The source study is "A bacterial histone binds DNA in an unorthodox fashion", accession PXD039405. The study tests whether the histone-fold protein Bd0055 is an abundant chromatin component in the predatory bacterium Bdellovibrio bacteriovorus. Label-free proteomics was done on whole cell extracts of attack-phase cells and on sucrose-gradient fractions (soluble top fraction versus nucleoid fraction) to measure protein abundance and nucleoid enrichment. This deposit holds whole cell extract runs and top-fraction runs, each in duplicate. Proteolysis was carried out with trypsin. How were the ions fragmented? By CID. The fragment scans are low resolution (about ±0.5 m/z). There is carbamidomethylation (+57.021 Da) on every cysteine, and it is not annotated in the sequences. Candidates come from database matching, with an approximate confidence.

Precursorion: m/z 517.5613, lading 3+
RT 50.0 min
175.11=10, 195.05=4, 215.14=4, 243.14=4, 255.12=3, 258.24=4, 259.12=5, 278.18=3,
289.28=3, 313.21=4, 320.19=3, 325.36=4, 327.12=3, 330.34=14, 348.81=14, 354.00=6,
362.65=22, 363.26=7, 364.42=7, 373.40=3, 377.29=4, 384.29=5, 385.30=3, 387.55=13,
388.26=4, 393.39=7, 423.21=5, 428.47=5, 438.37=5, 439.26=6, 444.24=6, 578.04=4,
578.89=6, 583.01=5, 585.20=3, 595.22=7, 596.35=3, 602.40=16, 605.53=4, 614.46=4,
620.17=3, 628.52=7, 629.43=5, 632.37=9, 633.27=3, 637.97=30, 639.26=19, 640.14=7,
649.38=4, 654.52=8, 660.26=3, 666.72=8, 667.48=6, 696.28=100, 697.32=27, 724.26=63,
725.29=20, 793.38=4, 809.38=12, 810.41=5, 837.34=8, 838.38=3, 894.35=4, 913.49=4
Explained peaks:
* 278.18 = y2 +MK
* 377.29 = y3 +V
* 639.26 = y5 +M(ox)D
* 696.28 = y6 +G
* 348.81 = y6 2+
* 809.38 = y7 +L
* 602.40 = y10 2+ +HQE
* 637.97 = y11 2+ +A
* 595.22 = b5-H2O
* 724.26 = b6-H2O
* 362.65 = b6-H2O 2+
* 596.35 = b5-H2O iso1
* 640.14 = y5 iso1
* 697.32 = y6 iso1
* 725.29 = b6-H2O iso1
* 810.41 = y7 iso1
Interpretation: EM(ox)AHQELGM(ox)DVMK (tentative); else EM(ox)AHQELGMDVM(ox)K (tentative)
Source protein: Translation initiation factor IF-3 (infC, Q6MMK9)
Taxon: Bdellovibrio bacteriovorus